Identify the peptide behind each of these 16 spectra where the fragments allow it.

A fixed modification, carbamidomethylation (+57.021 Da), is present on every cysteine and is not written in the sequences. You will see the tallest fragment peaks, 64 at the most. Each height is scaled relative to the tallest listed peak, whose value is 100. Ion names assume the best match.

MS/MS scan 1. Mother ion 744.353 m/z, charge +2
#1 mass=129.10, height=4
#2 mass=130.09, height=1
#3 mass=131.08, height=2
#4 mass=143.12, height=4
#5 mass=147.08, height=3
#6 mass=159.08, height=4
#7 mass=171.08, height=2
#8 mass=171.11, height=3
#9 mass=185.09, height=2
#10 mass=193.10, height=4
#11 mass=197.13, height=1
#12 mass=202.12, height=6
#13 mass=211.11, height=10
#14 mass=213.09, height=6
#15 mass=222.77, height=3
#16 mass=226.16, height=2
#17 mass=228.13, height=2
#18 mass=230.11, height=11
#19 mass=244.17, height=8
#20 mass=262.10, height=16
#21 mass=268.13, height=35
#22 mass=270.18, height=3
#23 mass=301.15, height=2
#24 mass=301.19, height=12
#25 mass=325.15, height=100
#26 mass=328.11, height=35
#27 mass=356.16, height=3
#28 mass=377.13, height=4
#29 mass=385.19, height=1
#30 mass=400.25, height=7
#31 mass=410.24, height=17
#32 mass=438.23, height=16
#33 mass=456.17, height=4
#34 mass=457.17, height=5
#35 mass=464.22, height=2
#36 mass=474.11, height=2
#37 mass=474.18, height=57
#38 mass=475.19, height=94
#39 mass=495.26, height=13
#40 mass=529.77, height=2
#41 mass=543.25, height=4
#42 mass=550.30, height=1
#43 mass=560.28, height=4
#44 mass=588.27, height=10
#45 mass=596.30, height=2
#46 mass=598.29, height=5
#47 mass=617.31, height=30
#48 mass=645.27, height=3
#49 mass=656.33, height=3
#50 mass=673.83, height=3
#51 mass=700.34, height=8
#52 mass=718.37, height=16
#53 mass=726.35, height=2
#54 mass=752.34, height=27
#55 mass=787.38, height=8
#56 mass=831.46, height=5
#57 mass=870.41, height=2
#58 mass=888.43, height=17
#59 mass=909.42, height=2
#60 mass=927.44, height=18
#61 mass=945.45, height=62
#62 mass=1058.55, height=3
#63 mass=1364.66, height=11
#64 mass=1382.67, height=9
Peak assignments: no ion series assigned
Shortlist: unidentified

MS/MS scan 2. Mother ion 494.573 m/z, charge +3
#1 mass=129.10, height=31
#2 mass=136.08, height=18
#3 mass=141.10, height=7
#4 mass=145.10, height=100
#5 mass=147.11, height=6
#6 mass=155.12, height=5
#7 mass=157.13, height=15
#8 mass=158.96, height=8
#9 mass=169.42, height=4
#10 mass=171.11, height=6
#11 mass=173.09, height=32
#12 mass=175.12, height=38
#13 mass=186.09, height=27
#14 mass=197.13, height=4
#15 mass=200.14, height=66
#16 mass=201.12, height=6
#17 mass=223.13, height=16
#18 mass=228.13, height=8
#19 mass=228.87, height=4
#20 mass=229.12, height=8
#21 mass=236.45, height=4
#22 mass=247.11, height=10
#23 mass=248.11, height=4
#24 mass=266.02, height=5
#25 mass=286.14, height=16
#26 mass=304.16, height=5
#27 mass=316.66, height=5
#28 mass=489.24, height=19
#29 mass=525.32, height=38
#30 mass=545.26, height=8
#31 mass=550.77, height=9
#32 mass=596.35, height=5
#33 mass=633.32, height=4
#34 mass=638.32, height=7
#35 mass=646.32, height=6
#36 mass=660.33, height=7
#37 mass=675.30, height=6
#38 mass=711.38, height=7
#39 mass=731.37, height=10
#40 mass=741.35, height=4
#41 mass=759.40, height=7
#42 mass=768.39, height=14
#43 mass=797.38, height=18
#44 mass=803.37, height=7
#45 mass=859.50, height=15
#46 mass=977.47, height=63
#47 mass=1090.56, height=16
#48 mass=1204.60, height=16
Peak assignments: no ion series assigned
Shortlist: none found

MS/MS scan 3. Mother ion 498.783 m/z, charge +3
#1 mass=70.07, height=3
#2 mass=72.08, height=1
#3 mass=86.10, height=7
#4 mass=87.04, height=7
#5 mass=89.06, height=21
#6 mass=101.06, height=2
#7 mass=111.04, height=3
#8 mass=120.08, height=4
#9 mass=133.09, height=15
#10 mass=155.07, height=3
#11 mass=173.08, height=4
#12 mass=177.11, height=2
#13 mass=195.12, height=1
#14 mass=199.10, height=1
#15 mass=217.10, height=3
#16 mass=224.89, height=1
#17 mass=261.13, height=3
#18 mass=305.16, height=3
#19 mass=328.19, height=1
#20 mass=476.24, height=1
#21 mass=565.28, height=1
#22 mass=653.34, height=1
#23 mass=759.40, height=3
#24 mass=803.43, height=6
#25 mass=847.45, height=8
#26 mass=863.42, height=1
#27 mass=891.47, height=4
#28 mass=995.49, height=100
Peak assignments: no ion series assigned
Shortlist: unassigned

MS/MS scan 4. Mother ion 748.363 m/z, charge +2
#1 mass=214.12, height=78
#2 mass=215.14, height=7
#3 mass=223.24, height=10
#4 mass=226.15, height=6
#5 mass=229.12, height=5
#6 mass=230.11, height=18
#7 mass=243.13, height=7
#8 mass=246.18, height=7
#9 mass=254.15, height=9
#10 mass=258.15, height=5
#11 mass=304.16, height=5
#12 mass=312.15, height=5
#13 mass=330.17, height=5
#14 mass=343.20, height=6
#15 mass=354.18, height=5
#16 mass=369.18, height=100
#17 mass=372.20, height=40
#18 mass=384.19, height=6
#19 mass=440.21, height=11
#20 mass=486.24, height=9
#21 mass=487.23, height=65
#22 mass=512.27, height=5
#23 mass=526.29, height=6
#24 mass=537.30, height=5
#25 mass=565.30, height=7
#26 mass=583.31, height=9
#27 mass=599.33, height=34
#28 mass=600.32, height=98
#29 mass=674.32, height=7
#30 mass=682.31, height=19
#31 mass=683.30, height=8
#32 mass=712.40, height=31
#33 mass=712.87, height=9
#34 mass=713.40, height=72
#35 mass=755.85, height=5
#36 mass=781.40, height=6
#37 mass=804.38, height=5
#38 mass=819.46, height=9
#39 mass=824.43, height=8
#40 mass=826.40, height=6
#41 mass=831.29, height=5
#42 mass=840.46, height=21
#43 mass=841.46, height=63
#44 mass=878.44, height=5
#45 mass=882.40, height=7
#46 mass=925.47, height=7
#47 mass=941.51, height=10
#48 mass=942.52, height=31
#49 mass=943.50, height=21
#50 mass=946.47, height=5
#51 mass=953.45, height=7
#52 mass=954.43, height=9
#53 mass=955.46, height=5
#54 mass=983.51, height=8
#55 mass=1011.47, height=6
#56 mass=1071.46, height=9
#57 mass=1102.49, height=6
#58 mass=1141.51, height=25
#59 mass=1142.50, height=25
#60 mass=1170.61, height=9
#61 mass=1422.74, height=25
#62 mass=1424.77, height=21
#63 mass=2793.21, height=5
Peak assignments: no ion series assigned
Shortlist: no peptide assigned

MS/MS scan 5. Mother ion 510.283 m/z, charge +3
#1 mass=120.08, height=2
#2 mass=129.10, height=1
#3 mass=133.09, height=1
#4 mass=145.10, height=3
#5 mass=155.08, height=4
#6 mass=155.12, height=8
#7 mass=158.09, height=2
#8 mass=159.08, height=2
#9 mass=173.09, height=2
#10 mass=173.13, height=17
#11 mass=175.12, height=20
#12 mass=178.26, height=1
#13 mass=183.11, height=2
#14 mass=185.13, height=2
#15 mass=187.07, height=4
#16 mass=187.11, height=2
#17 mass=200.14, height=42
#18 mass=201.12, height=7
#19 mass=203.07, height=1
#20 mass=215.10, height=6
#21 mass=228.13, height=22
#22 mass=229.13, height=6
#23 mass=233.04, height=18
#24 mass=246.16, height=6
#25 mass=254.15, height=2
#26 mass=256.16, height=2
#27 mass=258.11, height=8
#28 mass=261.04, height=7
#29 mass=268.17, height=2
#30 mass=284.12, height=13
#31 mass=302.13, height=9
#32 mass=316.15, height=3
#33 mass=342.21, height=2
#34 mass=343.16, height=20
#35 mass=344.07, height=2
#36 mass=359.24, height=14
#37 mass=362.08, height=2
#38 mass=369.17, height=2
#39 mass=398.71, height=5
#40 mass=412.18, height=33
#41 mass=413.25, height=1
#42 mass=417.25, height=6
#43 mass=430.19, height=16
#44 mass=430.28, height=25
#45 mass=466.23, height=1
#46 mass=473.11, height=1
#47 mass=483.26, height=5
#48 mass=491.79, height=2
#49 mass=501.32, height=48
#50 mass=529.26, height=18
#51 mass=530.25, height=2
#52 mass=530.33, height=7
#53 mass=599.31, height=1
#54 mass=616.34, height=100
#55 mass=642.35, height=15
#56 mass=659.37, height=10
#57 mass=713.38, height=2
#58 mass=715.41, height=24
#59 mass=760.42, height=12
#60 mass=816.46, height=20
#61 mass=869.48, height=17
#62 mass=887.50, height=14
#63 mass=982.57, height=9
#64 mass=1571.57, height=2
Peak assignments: 175.12 = y1 +R | 246.16 = y2 +A | 359.24 = y3 +L | 430.28 = y4 +A | 501.32 = y5 +A | 185.13 = b2 +LA | 256.16 = b3 +A | 642.35 = b13++ | 158.09 = y1-NH3 | 229.13 = y2-NH3 | 342.21 = y3-NH3 | 413.25 = y4-NH3 | 258.11 = int(AAD)
Shortlist: {"LAADETVAEKAALAR": "95%"}
Intensity explained: 23%; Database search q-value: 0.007; Order not fixed by the main ion series: L1-A2, D4-K10

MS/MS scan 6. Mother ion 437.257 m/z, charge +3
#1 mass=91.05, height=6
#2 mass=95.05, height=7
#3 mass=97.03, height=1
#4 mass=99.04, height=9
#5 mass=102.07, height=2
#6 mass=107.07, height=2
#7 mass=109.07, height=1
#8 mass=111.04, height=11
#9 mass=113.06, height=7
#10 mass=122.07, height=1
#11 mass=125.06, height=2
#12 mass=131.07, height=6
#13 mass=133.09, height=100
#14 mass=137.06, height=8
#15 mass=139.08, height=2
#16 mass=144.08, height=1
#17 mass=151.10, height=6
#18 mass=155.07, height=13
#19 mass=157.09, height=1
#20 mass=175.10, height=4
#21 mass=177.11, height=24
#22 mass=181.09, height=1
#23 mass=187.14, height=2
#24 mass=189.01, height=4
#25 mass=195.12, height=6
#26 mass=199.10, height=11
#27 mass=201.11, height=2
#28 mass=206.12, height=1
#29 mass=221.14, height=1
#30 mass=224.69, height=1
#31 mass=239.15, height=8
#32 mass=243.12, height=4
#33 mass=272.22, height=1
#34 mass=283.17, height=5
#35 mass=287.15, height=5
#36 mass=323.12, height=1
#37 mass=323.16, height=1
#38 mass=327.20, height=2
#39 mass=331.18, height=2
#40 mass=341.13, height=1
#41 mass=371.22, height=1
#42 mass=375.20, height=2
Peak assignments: no ion series assigned
Shortlist: unknown

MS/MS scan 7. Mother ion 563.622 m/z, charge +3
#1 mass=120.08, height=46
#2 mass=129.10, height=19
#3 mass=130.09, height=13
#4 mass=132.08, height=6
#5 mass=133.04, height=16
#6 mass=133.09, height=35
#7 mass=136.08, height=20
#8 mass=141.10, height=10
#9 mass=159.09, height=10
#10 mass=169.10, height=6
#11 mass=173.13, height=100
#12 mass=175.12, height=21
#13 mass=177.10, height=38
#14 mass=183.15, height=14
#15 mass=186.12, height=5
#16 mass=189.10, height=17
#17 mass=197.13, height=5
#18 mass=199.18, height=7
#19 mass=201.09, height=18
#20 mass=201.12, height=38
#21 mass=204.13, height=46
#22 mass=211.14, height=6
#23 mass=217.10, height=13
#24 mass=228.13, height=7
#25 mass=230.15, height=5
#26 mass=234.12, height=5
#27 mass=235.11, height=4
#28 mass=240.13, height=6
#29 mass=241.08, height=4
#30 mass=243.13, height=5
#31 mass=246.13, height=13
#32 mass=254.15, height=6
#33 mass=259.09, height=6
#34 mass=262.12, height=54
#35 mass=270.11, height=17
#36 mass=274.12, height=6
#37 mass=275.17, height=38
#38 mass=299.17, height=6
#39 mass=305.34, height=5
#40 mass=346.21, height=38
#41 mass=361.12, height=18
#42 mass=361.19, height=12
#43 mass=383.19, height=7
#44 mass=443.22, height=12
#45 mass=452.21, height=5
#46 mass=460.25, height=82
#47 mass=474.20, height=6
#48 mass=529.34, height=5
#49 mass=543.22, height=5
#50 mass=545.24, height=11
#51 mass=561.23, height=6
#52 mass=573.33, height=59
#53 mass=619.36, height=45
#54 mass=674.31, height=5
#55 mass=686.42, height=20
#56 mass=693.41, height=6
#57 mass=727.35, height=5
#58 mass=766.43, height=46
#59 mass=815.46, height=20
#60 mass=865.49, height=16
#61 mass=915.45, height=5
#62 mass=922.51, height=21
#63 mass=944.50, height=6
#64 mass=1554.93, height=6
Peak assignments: no ion series assigned
Shortlist: no confident match

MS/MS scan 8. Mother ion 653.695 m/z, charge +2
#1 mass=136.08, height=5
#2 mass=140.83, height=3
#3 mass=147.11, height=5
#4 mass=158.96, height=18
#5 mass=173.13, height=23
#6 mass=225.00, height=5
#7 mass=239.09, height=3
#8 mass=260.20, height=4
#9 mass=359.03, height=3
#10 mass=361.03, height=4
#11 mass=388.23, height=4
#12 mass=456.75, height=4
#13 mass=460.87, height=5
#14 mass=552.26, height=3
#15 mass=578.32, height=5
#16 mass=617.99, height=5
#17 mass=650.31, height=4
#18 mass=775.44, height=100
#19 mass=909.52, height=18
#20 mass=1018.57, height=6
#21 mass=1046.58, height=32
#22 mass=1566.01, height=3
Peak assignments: no ion series assigned
Shortlist: unknown

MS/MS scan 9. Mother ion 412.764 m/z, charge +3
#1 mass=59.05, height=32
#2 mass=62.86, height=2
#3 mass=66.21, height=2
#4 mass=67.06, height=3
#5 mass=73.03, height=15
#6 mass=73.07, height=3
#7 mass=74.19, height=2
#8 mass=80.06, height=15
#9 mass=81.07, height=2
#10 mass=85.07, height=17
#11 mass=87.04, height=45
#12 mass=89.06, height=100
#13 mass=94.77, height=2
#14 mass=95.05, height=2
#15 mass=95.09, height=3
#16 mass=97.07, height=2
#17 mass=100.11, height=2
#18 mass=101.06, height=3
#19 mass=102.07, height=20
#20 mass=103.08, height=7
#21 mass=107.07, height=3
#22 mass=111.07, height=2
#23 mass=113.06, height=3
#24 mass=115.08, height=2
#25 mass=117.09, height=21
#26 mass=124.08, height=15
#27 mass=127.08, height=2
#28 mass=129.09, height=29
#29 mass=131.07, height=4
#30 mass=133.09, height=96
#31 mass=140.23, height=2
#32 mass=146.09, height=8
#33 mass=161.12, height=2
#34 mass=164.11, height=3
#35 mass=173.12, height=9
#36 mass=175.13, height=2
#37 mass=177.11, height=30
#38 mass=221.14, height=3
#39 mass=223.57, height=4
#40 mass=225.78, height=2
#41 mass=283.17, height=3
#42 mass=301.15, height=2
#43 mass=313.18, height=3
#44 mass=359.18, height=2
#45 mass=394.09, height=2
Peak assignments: no ion series assigned
Shortlist: no confident match

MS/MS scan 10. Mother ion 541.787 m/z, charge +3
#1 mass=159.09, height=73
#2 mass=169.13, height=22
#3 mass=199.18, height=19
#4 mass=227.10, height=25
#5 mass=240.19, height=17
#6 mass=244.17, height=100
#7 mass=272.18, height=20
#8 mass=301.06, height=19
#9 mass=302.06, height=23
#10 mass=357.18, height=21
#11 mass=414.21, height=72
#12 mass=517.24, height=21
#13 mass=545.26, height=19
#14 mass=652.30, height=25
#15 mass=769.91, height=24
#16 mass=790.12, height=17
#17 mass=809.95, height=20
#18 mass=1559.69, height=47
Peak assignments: no ion series assigned
Shortlist: unknown

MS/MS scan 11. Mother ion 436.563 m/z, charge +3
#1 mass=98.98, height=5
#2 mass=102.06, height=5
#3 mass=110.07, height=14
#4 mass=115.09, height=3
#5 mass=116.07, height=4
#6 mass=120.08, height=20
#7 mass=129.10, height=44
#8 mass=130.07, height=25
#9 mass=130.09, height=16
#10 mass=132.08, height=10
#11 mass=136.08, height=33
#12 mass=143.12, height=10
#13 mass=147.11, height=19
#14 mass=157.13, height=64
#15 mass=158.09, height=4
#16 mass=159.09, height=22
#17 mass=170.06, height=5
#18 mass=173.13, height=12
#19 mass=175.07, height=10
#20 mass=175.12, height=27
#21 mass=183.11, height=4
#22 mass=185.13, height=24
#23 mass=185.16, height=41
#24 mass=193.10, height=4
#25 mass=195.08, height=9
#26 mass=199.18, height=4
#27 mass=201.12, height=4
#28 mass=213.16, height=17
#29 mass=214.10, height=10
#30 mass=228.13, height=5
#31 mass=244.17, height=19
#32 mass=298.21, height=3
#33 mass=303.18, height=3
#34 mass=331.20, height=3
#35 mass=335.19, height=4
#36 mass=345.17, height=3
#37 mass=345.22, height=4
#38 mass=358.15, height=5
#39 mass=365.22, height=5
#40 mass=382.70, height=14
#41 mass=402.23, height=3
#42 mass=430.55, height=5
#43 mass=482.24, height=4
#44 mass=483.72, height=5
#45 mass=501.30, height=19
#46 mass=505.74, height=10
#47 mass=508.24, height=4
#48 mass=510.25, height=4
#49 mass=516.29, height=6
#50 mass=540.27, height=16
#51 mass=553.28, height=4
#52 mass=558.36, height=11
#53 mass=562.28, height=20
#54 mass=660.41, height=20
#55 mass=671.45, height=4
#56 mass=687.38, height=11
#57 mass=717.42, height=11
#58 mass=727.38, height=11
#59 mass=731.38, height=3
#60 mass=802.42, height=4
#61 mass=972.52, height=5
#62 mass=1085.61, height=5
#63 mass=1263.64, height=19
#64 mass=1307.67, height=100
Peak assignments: no ion series assigned
Shortlist: none found

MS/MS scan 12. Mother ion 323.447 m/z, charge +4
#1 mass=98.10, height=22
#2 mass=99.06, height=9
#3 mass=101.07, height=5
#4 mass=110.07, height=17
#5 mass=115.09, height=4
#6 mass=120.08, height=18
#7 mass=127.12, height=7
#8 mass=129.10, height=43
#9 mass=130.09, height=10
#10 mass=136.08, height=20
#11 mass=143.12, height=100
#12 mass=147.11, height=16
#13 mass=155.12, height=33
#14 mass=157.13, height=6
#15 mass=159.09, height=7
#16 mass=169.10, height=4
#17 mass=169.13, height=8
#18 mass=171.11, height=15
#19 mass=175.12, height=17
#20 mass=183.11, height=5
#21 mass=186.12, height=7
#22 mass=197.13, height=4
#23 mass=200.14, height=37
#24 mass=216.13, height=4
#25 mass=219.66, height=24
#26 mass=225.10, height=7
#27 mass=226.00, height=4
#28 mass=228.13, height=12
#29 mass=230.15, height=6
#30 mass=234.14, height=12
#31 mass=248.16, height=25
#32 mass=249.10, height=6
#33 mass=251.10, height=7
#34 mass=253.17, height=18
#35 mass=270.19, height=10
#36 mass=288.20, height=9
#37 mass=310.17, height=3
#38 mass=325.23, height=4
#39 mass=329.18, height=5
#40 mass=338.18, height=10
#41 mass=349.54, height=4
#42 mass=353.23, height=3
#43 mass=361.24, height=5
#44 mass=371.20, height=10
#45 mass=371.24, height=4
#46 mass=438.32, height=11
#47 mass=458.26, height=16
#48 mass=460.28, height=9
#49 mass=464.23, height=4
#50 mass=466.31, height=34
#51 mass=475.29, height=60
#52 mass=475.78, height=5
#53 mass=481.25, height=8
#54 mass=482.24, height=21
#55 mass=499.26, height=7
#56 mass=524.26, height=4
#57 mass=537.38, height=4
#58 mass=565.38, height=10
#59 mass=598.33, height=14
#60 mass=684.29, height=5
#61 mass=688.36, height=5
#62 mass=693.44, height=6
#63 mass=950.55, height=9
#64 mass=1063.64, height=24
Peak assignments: 147.11 = y1 +K | 248.16 = y2 +T | 361.24 = y3 +L | 475.29 = y4 +N | 171.11 = b2 +VA | 129.10 = y1-H2O | 130.09 = y1-NH3 | 230.15 = y2-H2O | 458.26 = y4-NH3 | 143.12 = a2 | 329.18 = int(NLT) | 371.24 = int(KKN) | 120.08 = immonium F
Shortlist: {"VAEFLKKNLTK": "45%"}

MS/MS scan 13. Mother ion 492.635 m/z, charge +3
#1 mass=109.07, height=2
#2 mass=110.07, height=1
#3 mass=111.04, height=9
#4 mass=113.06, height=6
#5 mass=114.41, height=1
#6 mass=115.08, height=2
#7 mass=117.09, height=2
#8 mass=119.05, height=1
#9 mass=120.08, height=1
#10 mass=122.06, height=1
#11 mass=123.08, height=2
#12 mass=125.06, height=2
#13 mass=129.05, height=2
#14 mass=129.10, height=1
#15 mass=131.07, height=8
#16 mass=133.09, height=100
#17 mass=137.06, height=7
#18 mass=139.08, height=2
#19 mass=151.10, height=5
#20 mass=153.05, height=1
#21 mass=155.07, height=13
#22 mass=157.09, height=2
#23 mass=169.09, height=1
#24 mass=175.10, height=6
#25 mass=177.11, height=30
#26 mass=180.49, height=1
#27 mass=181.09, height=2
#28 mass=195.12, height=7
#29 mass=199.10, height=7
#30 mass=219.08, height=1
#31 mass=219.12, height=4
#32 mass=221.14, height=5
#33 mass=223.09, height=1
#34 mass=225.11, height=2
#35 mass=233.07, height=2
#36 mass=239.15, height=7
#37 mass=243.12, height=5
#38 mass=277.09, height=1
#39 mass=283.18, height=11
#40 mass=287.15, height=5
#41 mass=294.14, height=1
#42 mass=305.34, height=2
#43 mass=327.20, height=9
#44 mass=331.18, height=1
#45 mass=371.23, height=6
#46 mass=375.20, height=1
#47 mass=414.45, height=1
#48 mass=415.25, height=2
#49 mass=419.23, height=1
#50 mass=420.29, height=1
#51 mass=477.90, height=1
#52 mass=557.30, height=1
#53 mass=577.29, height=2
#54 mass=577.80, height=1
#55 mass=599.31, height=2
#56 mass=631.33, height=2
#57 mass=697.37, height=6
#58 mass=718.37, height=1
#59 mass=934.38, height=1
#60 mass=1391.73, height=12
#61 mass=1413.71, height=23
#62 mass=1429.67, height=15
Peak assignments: no ion series assigned
Shortlist: unassigned

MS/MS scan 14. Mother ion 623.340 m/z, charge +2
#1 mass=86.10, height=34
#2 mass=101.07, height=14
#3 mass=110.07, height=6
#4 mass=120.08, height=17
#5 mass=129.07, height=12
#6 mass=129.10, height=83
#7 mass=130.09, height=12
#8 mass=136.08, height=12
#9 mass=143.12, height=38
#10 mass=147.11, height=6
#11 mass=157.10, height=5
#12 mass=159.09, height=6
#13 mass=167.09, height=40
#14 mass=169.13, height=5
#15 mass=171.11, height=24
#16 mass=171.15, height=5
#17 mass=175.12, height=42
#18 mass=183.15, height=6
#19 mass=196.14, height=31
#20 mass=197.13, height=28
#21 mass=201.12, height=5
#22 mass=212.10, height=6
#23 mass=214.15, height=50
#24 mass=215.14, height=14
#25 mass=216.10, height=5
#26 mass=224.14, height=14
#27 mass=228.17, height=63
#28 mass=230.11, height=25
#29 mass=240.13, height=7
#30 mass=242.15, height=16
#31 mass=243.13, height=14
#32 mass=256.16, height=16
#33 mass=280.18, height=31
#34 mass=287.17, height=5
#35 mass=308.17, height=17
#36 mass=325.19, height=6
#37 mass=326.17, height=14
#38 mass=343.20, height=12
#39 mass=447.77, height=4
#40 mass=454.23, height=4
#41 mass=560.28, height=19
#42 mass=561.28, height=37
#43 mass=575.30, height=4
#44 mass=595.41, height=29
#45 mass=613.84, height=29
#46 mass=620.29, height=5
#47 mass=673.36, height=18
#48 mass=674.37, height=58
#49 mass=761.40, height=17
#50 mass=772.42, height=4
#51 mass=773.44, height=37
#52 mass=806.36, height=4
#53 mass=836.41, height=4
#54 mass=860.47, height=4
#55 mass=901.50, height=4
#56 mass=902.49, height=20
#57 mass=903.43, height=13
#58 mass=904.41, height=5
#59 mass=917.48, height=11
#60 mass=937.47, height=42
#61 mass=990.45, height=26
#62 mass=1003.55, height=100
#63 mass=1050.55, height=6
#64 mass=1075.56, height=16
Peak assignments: 147.11 = y1 +K | 575.30 = y5 | 674.37 = y6 +V | 761.40 = y7 +S | 860.47 = y8 +V | 917.48 = y9 +G | 1075.56 = y11 +SA | 171.11 = b2 +AV | 129.10 = y1-H2O | 130.09 = y1-NH3 | 240.13 = b3-H2O | 143.12 = a2 | 86.10 = immonium L/I
Shortlist: {"AVSAGVSVADIEK": "85%"}
Intensity explained: 25%; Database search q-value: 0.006; Protein: Histidine biosynthesis trifunctional protein (BJF96_g810, A0A2J8CGL9); Location: 348-360; Order not fixed by the main ion series: A1-V2, S3-A4, A9-E12

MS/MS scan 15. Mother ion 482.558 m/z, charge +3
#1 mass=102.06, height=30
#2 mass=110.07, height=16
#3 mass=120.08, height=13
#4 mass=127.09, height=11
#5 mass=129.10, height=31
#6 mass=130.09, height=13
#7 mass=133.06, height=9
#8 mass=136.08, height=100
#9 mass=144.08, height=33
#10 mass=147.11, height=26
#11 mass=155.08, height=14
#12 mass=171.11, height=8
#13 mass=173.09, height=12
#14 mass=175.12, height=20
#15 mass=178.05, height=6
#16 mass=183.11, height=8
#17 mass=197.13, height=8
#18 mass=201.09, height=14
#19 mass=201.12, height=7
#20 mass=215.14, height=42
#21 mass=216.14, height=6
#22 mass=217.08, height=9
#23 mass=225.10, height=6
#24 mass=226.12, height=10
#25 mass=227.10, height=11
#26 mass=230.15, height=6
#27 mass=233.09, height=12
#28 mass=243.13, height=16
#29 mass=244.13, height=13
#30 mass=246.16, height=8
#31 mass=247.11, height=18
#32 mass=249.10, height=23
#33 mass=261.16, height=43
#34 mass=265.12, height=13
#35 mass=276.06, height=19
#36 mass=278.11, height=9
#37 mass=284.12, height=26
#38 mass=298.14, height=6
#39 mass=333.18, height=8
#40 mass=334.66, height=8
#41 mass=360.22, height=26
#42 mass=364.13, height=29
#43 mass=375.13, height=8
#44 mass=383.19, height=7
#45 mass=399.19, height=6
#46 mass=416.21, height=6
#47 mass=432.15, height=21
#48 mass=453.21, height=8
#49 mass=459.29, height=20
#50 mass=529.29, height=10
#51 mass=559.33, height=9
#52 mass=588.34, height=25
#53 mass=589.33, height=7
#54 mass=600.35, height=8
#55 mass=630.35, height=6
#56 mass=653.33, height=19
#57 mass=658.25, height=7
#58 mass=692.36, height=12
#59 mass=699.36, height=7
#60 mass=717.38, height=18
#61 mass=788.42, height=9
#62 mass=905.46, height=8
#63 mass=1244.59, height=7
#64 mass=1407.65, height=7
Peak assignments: 147.11 = y1 +K | 261.16 = y2 +N | 360.22 = y3 +V | 459.29 = y4 +V | 230.15 = y4++ | 588.34 = y5 +E | 717.38 = y6 +E | 788.42 = y7 +A | 276.06 = b2 +DC | 375.13 = b3 +V | 432.15 = b4 +G | 658.25 = b6 +PE | 129.10 = y1-H2O | 130.09 = y1-NH3 | 244.13 = y2-NH3 | 699.36 = y6-H2O | 284.12 = int(GPE) | 298.14 = int(PEA) | 383.19 = int(VGPE) | 102.06 = immonium E
Shortlist: {"DCVGPEAEEVVNK": "99%"}
Intensity explained: 37%; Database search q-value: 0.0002; Order not fixed by the main ion series: D1-C2, P5-E6

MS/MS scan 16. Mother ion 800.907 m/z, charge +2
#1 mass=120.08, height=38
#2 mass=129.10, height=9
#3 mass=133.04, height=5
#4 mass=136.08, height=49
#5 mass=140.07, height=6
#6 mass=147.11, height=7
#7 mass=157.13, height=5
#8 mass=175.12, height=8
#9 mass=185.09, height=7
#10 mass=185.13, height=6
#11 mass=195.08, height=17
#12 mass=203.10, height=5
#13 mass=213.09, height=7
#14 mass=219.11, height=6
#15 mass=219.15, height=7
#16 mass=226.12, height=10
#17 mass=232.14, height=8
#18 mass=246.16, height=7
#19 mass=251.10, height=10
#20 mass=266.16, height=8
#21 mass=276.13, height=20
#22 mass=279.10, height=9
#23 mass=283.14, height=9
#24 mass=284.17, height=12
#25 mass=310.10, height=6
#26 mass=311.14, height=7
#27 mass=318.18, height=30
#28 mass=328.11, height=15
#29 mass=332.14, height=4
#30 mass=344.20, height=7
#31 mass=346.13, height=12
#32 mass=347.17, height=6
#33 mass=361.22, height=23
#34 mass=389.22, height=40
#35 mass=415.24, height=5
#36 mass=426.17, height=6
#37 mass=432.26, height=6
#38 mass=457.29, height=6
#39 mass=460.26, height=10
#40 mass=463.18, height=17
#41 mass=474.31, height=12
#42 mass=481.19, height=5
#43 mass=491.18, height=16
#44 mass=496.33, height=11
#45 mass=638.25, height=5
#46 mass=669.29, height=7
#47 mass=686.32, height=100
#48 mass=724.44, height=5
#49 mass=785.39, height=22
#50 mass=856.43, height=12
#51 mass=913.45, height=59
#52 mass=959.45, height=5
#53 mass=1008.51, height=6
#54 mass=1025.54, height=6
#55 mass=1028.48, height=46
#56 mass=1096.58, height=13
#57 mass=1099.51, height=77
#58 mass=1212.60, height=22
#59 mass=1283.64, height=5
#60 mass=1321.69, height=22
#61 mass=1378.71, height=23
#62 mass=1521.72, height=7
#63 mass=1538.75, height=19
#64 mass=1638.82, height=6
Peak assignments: no ion series assigned
Shortlist: unassigned

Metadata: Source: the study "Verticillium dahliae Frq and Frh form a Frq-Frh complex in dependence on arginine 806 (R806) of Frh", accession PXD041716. Species: Verticillium dahliae JR2. Mycelia grown 2 days in simulated xylem medium in light; GFP-trap pull-down; chloroform-methanol extraction; trypsin digestion with RapiGest; StageTip cleanup; LC-MS/MS on Q Exactive HF (HCD); MaxQuant/Perseus label-free analysis. Protein cleavage by trypsin. Acquisition instrument: Q Exactive HF. Charge deconvolution was applied to those fragments whose charge was readable.